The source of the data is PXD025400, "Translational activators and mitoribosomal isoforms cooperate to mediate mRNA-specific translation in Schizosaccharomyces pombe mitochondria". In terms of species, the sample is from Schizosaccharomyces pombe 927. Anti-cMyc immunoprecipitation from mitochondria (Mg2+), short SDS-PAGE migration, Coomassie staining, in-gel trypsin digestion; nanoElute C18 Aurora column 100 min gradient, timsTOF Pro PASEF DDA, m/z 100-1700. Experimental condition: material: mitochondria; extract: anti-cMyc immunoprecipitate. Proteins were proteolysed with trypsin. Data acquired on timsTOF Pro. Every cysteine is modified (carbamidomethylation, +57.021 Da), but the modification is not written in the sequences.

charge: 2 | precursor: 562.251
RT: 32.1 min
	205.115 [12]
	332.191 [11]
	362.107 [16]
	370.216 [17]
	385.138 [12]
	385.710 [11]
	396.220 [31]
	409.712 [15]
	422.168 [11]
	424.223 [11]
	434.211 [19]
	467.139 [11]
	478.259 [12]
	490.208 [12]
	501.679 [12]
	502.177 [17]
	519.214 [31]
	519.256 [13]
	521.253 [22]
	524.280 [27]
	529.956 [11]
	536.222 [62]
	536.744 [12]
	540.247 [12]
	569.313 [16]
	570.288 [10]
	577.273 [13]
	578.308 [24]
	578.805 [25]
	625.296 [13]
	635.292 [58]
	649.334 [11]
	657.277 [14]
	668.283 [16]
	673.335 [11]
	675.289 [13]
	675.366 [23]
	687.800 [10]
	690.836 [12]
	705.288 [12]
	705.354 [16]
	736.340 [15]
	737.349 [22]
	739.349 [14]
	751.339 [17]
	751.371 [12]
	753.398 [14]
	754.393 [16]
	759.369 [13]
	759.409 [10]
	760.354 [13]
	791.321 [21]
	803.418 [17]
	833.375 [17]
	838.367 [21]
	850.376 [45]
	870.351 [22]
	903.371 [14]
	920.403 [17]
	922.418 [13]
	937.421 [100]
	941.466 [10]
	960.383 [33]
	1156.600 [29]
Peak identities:
- 536.222: y4
- 635.292: y5
- 736.340: y6
- 850.376: y7
- 937.421: y8
- 920.403: y8-NH3
Call: WSNTVNSCR
Estimated confidence: very strong
Other candidates: none close
Mods: only the fixed ones; Bond coverage: 5 of 8; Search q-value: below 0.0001; Protein match: Inositol phosphoceramide mannosyltransferase 1 (imt1, O14084); Position in protein: 81-89; Species: Schizosaccharomyces pombe; Order not shown by the fragments: N6-R9